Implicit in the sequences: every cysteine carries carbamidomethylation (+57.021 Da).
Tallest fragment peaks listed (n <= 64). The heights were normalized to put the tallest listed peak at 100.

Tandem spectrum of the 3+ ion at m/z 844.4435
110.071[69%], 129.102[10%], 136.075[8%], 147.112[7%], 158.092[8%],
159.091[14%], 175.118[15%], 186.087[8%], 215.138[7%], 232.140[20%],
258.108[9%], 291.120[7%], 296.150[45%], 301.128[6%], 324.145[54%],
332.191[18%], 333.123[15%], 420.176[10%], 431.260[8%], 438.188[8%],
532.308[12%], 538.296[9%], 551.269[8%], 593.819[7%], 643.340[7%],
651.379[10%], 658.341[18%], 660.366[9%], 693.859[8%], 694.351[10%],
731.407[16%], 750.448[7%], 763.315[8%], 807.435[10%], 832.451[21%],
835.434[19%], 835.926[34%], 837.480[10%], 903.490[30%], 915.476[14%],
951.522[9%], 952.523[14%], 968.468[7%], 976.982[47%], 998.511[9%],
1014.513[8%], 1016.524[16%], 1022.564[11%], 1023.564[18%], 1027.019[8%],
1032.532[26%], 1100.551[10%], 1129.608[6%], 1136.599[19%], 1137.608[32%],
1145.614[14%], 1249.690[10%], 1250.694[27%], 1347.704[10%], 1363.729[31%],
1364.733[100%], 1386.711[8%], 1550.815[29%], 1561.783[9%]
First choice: SSAIKEN(+0.98)AITIGEALEATAQTVGQK
P(correct): 90%
Also possible: none
Chemical formula: C107H183N29O41
Monoisotopic mass: 2530.3126 Da
Share of listed intensity explained: 26%
Backbone bonds with an ion: 15 of 24
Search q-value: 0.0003
Annotation: 903.490 is y9 | 1032.532 is y10 | 832.451 is y8 | 658.341 is b13++ | 332.191 is y3 | 1016.524 is b10 | 731.407 is y7 | 1145.614 is y11 | 915.476 is b9 | 532.308 is y5 | 129.102 is y1-H2O | 660.366 is y6 | 998.511 is b10-H2O | 258.108 is GEA internal | 1014.513 is y10-H2O | 1386.711 is b14 | 431.260 is y4 | 693.859 is b14++ | 643.340 is y6-NH3 | 593.819 is b12++ | 147.112 is y1 | 1129.608 is b11

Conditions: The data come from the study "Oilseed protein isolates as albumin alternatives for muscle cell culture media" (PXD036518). Sample conditions: organism: Glycine max; material: soybean protein isolate; extract: alkaline extraction, acid precipitation, soluble at pH 7.2, ultrafiltration 3 kDa. Protease for the digest: trypsin. Instrument used: Orbitrap Exploris 480. Fragmentation used: HCD.